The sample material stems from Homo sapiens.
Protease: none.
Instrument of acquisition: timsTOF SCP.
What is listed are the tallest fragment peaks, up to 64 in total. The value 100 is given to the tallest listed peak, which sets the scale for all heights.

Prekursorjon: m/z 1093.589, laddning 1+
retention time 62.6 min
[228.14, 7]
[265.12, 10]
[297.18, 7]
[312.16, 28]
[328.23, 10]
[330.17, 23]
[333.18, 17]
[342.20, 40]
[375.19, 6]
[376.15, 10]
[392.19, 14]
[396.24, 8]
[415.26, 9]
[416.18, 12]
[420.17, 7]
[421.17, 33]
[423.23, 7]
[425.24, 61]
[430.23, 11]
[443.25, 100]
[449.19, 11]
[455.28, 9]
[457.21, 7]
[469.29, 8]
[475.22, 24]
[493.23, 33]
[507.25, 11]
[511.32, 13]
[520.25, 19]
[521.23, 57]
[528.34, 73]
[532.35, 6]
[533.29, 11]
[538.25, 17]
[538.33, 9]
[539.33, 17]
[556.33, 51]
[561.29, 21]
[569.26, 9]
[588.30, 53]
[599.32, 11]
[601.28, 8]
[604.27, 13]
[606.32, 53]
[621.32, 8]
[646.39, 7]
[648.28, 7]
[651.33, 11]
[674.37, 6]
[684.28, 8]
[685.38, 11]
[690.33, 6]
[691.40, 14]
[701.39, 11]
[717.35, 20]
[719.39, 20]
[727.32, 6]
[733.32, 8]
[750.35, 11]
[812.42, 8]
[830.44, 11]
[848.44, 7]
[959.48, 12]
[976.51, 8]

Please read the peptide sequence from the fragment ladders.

Precursor m/z 1093.589, charge 1+, neutral mass 1092.582 Da.

y series, C-terminal end first, starting from the mass of water plus a proton (19.018):
y ion 375.19: +356.17 = a stretch that the mass alone does not identify
y ion 538.25: +163.06 = Y
y ion 651.33: +113.08 = L/I
Final y -> MH+: 442.26 = a stretch that the mass alone does not identify

b series, reading in from the N-terminus, initial value a proton (1.007):
b ion 328.23: +327.22 = a stretch that the mass alone does not identify
b ion 443.25: +115.02 = D
b ion 556.33: +113.08 = L/I
b ion 719.39: +163.06 = Y
b ion 848.44: +129.05 = E
b ion 976.51: +128.07 = Q
Delta mass, final b ion to full peptide (MH+ minus water): 99.07 = V

Putting the steps together: <327.22>DLYEQV. This is not a full sequence. Leu and Ile weigh the same, so both are written L.

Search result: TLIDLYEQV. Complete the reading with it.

The gap of 327.22 is TLI, calculated 327.216.
Its calculated mass is 1092.570 Da, and the precursor gives 1092.582.

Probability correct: 99%
Interpreted peaks:
228.14: y(2)-H2O
328.23: b(3)
342.20: int(LID)
375.19: y(3)
421.17: int(YEQ)
425.24: b(4)-H2O
443.25: b(4)
455.28: int(LIDL)
520.25: y(4)-H2O
521.23: y(4)-NH3
528.34: a(5)
538.25: y(4)
538.33: b(5)-H2O
556.33: b(5)
651.33: y(5)
691.40: a(6)
701.39: b(6)-H2O
719.39: b(6)
830.44: b(7)-H2O
848.44: b(7)
959.48: b(8)-NH3
976.51: b(8)